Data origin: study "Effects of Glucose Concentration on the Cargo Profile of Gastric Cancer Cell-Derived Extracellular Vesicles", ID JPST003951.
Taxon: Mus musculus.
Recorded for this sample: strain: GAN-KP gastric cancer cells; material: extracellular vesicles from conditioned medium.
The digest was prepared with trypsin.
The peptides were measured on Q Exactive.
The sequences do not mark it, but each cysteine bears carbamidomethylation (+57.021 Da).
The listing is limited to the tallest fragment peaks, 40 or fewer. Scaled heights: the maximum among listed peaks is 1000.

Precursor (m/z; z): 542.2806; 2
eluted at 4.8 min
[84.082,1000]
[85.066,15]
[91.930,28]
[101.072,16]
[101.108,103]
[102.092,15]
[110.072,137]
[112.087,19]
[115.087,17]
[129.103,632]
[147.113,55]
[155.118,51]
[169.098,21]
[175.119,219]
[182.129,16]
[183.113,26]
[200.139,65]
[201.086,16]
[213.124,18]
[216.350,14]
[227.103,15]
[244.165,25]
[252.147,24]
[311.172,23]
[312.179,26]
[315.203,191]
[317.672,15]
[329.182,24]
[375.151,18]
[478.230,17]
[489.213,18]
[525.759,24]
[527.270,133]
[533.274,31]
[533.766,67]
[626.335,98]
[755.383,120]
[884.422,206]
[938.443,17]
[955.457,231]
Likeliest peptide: KAEEVSQHR
Estimated confidence: 99%
Mods: none
Backbone bonds with an ion: 7 of 8
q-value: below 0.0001
Protein match: Transport and Golgi organization protein 1 homolog (Mia3, Q8BI84)
Position in protein: 156-164
Neutral mass: 1082.547 Da
What each peak is: imm. K-NH3 = 84.08 | imm. Q = 101.07 | a1 = 101.11 | imm. H = 110.07 | imm. R-NH3 = 112.09 | y1 = 175.12 | b2-H2O = 182.13 | b2-NH3 = 183.11 | b2 = 200.14 | internal AE = 201.09 | b3-H2O = 311.17 | y2 = 312.18 | b3 = 329.18 | y8²⁺ = 478.23 | y4 = 527.27 | prec-H2O²⁺ = 533.27 | prec-NH3²⁺ = 533.77 | y5 = 626.34 | y6 = 755.38 | y7 = 884.42 | y8-NH3 = 938.44 | y8 = 955.46